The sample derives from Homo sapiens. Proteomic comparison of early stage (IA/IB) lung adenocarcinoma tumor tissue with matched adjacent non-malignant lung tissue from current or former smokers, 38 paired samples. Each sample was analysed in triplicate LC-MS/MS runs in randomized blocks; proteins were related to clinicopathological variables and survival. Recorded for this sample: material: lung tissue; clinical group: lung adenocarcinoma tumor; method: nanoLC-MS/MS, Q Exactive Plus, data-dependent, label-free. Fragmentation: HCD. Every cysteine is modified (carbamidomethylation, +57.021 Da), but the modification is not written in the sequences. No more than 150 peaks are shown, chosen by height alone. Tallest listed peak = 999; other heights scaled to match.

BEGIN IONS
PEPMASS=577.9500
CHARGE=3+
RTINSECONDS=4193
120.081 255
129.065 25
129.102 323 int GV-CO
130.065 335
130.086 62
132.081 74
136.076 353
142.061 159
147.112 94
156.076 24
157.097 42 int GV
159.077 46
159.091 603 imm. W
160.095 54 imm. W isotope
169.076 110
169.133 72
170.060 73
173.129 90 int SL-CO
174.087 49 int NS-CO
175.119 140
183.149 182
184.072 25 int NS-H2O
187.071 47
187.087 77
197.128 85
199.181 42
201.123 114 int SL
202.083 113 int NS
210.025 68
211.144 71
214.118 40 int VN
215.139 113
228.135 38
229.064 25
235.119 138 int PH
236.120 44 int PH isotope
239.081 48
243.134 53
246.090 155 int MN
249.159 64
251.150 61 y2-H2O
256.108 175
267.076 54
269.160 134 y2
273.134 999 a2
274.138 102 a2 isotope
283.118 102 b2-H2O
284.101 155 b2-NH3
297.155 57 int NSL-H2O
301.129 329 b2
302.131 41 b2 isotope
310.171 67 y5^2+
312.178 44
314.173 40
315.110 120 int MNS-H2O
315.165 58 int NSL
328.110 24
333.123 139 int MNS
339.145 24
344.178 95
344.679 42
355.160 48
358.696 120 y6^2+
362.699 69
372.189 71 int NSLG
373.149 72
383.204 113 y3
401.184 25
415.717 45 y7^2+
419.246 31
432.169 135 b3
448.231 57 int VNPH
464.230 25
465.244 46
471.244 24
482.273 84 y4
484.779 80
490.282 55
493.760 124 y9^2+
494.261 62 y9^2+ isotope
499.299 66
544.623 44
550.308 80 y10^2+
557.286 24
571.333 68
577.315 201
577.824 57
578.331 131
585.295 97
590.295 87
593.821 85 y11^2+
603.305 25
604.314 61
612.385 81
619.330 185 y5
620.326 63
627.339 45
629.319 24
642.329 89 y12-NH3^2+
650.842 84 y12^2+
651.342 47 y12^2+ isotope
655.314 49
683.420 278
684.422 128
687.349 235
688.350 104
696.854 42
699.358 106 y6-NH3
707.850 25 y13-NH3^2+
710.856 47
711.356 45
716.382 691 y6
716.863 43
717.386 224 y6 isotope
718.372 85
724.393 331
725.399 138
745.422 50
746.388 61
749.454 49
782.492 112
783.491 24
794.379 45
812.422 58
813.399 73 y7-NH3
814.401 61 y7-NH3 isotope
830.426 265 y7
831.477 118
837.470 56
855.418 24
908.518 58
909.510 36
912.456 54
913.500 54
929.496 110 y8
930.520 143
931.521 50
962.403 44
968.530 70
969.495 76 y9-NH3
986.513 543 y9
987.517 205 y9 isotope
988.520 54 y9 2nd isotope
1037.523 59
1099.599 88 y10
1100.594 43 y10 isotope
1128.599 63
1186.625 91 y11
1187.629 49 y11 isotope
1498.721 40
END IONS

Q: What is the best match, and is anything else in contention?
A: {"NWMNSLGVNPHVNHL": "almost certain"}

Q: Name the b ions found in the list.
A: b2 and b3.

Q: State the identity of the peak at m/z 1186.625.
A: The ion observed at m/z 1186.625 is y11. It represents the last 11 residues (SLGVNPHVNHL), charge 1+.